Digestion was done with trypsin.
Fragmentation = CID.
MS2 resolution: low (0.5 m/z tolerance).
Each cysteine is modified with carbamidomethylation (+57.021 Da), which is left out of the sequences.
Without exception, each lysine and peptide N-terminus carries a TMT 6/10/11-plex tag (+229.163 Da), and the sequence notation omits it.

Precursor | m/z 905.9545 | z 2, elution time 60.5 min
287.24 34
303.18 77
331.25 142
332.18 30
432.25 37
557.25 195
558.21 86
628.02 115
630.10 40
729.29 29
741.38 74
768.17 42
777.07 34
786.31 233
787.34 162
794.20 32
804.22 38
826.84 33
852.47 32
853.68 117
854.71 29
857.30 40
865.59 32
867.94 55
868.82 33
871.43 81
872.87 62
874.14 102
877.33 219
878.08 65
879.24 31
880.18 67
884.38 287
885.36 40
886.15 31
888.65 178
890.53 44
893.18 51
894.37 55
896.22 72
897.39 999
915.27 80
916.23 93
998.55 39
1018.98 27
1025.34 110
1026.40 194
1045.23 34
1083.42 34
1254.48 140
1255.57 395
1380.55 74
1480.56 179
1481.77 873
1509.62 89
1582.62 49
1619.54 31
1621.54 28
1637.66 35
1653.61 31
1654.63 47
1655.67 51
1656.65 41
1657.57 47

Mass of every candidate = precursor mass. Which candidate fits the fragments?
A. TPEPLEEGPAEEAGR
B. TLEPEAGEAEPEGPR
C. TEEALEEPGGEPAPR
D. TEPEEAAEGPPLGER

A, which is TPEPLEEGPAEEAGR. How many b and y ions match? 12 for A, 3 for B, 2 for C and 7 for D.

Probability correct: 0.99
Ions assigned:
786.31  y8
557.25  b3
1026.40  y10-18
1480.56  y14
331.25  b1
1254.48  y12
628.02  y12^2
1025.34  b7
558.21  b3 isotope
915.27  y9
896.22  b6
768.17  y8-18
432.25  y4
729.29  y7